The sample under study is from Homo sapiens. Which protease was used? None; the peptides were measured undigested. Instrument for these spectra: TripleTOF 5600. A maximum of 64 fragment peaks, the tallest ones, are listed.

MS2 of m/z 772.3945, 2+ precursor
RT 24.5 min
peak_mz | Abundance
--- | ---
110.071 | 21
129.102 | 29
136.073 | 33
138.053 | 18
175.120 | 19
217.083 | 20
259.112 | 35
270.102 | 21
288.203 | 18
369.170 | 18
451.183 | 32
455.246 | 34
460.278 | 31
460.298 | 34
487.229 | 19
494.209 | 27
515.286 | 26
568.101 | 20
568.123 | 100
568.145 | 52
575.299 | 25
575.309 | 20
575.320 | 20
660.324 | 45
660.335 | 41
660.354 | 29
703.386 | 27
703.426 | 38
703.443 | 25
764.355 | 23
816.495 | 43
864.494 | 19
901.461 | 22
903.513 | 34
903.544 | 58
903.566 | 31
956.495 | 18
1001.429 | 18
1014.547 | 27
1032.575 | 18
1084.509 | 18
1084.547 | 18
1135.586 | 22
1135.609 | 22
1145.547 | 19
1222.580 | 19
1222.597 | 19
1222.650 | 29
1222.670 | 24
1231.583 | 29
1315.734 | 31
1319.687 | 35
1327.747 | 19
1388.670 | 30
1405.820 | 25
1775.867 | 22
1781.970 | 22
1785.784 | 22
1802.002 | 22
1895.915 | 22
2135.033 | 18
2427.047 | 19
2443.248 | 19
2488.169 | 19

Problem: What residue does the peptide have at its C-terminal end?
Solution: Arginine, written R.

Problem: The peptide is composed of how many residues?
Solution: Number of residues: 14.

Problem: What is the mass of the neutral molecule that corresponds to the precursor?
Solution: 1542.774 Da, found by subtracting 1.00728 from the m/z and multiplying the difference by 2.

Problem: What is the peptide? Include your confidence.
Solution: (pyro)-QLPSCESLKDTIAR (very strong, 99%)

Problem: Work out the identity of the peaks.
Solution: y1 at 175.120; y4 at 460.278; y5 at 575.320; y6 at 703.426; y7 at 816.495; y8 at 903.513; y9 at 1032.575; y10 at 1135.586; y11 at 1222.597; y12 at 1319.687; y12^2 at 660.335; b10 at 1084.509; y9-18 at 1014.547; b5-18 at 494.209

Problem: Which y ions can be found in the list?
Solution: y1, y4, y5, y6, y7, y8, y9, y10, y11 and y12.